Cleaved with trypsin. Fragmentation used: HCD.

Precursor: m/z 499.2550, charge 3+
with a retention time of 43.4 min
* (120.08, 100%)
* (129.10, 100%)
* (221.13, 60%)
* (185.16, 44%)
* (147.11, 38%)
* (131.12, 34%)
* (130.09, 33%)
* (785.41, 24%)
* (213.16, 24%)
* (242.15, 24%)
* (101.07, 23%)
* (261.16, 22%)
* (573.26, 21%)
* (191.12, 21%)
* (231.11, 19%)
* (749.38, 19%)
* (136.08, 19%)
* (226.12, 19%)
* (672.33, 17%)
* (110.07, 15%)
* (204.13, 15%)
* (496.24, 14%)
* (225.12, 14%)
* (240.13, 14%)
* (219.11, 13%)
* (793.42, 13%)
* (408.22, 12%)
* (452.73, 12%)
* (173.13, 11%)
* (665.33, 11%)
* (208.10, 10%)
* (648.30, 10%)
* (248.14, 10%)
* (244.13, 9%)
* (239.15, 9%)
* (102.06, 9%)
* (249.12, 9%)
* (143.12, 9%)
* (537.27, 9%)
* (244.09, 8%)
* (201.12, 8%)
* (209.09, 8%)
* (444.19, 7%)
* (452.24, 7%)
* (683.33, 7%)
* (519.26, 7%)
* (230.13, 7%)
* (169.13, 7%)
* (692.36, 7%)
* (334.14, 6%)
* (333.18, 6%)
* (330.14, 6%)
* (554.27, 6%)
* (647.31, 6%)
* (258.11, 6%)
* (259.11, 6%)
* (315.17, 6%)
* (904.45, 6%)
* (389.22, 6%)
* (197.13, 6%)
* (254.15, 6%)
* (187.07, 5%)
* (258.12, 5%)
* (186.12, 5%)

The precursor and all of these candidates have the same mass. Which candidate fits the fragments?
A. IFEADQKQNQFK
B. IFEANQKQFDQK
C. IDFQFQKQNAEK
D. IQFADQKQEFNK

D

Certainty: 0.99
Fragment assignments:
- 101.07: Q immonium
- 102.06: E immonium
- 120.08: F immonium
- 129.10: y1-H2O
- 130.09: y1-NH3
- 147.11: y1
- 225.12: b2-NH3
- 242.15: b2
- 244.13: y2-NH3
- 261.16: y2
- 334.14: internal FAD
- 389.22: b3
- 408.22: y3
- 452.24: y7-H2O²⁺
- 452.73: y7-NH3²⁺
- 519.26: y4-H2O
- 537.27: y4
- 554.27: y9²⁺
- 647.31: y5-H2O
- 648.30: y5-NH3
- 665.33: y5
- 683.33: y11-NH3²⁺
- 793.42: y6
- 904.45: y7-NH3